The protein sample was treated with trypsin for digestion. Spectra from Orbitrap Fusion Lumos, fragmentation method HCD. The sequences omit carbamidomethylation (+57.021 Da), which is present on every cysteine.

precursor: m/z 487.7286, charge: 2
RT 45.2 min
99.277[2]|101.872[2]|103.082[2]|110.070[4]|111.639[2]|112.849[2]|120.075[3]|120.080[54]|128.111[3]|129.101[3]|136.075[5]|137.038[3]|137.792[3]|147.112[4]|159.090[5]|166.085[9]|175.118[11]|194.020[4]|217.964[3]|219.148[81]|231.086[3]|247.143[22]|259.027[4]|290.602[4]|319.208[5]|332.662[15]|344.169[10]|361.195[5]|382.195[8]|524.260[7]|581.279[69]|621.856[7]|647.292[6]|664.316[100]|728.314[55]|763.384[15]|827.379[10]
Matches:
1. FVM(+15.99)GYWR: 99%
Precursor mass error: -5.5 ppm
Share of listed intensity explained: 82%
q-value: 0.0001
Measured neutral mass: 973.443 Da
Order not fixed by the main ion series: none
Fragment assignments:
ion	m/z
Imm-F	120.080
Imm-Y	136.075
Imm-W	159.090
y1	175.118
a2	219.148
b2	247.143
y2-NH3	344.169
y2	361.195
y3	524.260
y4	581.279
y5-CH4SO	664.316
y5	728.314
y6-CH4SO	763.384
y6	827.379